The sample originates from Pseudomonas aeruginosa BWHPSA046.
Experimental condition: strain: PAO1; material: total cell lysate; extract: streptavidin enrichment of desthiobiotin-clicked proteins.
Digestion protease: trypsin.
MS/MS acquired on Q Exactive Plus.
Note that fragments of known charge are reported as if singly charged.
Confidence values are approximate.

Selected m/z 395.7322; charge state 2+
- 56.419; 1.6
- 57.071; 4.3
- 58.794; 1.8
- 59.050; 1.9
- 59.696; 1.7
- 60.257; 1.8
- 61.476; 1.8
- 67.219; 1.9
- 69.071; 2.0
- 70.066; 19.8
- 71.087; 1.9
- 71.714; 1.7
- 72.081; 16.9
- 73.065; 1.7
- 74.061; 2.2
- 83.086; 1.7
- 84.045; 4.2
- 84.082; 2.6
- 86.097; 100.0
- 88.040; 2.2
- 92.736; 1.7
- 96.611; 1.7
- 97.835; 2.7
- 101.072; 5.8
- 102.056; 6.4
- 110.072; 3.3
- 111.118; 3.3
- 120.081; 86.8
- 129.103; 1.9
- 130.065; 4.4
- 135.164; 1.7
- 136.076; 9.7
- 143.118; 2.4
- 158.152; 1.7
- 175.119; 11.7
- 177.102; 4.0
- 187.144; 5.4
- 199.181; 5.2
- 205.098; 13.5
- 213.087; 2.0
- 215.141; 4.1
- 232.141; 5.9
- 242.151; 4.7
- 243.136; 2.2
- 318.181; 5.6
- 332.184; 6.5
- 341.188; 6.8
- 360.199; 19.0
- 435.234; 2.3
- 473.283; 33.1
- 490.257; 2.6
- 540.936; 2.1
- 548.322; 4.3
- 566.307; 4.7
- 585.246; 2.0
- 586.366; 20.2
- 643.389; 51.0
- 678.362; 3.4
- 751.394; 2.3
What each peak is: 175.12 (y1); 232.14 (y2); 360.20 (y3); 473.28 (y4); 586.37 (y5); 643.39 (y6); 205.10 (b2); 318.18 (b3); 177.10 (a2); 242.15 (internal LQ); 84.05 (imm(Q-NH3)); 86.10 (imm(L/I)); 101.07 (imm(Q)); 120.08 (imm(F))
Rank 1: FGLLQGR 0.99
Chemical formula: C36H59N11O9
Theoretical neutral mass: 789.4497 Da
Explained intensity: 69%
Neutral mass: 789.450 Da
Specificity: one end was not made by the enzyme